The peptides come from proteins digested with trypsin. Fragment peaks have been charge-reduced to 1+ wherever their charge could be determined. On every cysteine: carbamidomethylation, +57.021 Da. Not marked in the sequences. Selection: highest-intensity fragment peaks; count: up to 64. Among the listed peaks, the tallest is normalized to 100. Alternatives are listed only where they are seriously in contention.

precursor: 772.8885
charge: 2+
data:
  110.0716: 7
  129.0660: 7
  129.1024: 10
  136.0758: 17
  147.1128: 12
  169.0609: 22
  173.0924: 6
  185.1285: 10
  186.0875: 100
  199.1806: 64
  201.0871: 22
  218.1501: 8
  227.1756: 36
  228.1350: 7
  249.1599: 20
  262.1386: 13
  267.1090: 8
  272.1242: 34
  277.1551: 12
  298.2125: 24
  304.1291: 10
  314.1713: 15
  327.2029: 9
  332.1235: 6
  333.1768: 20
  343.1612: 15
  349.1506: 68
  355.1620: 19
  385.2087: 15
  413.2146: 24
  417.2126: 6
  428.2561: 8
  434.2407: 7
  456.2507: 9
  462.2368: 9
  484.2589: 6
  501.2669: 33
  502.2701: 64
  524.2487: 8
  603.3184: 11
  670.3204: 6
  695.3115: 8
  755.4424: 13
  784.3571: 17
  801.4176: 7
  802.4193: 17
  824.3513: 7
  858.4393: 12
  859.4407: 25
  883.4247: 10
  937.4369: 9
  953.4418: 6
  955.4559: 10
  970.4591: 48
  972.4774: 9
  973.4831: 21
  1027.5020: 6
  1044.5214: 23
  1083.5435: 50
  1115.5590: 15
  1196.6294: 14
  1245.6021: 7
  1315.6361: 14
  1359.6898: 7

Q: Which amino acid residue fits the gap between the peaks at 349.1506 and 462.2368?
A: Observed 113.0862, residue mass 113.0841, matched to leucine or isoleucine (L/I).

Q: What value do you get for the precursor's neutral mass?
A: 1543.762 Da = 2 × (m/z − 1.00728).

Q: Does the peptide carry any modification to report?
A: Negative.

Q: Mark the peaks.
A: {"186.0875": "b2", "349.1506": "b3", "1083.5435": "y9", "970.4591": "y8", "413.2146": "y3", "169.0609": "b2-17", "136.0758": "imm(Y)", "784.3571": "y6", "343.1612": "int(VNE)", "1196.6294": "y10", "147.1128": "y1", "858.4393": "b8-17", "883.4247": "y7", "129.1024": "y1-18", "462.2368": "b4", "524.2487": "y4-17", "1359.6898": "y11", "110.0716": "imm(H)", "434.2407": "a4", "670.3204": "y5", "332.1235": "b3-17"}

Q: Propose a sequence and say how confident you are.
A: GQYIISVNEQHEK (high, 99%)

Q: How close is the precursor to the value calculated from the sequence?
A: The calculated m/z comes out at 772.8888, for an error of -0.4 ppm.